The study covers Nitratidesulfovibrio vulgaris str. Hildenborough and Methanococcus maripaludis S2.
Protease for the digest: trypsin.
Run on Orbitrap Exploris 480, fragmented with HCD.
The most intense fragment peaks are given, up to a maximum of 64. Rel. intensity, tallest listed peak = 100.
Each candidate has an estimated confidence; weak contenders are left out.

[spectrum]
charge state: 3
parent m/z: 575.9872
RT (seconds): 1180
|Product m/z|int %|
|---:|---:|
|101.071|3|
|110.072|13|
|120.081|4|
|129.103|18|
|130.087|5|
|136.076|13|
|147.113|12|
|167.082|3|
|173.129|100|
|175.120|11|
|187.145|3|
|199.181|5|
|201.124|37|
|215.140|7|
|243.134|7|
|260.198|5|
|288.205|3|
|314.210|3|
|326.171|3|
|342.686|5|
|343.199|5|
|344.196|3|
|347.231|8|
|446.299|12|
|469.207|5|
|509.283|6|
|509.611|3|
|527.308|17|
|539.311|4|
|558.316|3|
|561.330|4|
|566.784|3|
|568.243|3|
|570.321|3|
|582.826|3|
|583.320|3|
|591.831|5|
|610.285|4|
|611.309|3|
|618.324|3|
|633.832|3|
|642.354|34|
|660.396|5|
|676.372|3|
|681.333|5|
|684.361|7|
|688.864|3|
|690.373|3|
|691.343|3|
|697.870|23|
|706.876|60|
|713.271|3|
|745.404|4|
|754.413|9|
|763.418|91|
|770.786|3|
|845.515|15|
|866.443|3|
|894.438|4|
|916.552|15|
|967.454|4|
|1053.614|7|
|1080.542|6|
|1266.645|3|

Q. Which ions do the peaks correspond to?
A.
110.072 → Imm-H
129.103 → y1-H2O
130.087 → y1-NH3
147.113 → y1
173.129 → a2
201.124 → b2
215.140 → y4-NH3^2+
243.134 → int. IE
260.198 → y2
314.210 → b3
343.199 → int. KVD
347.231 → y3
446.299 → y4
509.283 → y14^3+
527.308 → y10^2+
561.330 → y5
582.826 → y11-H2O^2+
583.320 → b11^2+
591.831 → y11^2+
642.354 → y12^2+
660.396 → y6
697.870 → y13-H2O^2+
706.876 → y13^2+
754.413 → y14-H2O^2+
763.418 → y14^2+
845.515 → y8
916.552 → y9
1053.614 → y10

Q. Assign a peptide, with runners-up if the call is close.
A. SLIETEHAGKVDVSLK, 99%